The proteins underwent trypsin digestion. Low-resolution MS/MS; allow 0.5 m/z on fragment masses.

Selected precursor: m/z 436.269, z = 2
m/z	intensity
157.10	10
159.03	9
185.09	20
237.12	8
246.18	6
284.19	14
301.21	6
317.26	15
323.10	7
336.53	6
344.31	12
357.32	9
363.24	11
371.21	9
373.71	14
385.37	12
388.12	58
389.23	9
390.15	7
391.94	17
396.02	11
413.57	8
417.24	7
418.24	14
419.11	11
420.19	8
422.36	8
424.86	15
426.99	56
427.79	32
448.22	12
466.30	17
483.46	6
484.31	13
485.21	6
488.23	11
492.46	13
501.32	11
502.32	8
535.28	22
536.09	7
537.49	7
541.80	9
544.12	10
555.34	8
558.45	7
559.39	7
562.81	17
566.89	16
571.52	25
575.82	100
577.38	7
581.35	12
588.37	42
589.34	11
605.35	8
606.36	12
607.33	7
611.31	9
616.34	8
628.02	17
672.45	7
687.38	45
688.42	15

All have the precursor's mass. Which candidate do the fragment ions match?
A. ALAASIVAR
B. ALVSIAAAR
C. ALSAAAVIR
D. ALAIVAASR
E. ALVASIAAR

Answer: B
A count of matched b and y ions gives 5 for A, 12 for B, 4 for C, 4 for D and 8 for E.

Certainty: 99%
What each peak is: 388.12 is y4 | 426.99 is precursor-H2O²⁺ | 687.38 is y7 | 588.37 is y6 | 185.09 is b2 | 466.30 is b5-H2O | 317.26 is y3 | 688.42 is y7+i | 284.19 is b3 | 484.31 is b5 | 344.31 is y7²⁺ | 589.34 is y6+i | 501.32 is y5 | 157.10 is a2 or y1-H2O | 371.21 is b4 | 389.23 is y4+i | 555.34 is b6 | 246.18 is y2